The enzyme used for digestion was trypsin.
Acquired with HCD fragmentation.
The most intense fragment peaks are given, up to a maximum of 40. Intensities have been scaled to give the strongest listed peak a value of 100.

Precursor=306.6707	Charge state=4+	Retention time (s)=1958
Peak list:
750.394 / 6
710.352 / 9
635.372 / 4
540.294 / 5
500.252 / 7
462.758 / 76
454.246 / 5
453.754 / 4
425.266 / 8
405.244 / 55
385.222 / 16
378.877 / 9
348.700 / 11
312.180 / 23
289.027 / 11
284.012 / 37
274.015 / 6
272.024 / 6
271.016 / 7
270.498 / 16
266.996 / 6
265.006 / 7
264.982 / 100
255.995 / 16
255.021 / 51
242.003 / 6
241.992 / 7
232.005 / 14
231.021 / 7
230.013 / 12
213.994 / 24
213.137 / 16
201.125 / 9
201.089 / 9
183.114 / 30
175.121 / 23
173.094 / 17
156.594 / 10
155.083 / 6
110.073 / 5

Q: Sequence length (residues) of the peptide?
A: 10 residues in total.

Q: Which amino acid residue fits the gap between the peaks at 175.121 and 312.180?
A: The match is histidine (H): gap 137.059, residue mass 137.059.

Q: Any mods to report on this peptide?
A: No modifications to list.

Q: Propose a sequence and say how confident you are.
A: AEVDLRDLHR
Posterior probability: 0.99

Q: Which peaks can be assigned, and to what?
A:
- y1, 175.121
- y2, 312.180
- y2++, 156.594
- y3, 425.266
- y3++, 213.137
- y4, 540.294
- y5++, 348.700
- y6++, 405.244
- y6+++, 270.498
- y7++, 462.758
- b2, 201.089
- y7-H2O++, 453.754
- y7-NH3++, 454.246
- a2, 173.094
- DLR internal, 385.222
- DLRD internal, 500.252
- imm H, 110.073

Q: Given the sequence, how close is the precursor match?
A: theoretical_mz=306.6677; error=+9.7 ppm.

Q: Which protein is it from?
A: Rab11 family-interacting protein 1 (RAB11FIP1, Q6WKZ4), residues 107 to 116.

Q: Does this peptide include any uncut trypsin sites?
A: After R6; 1 in total.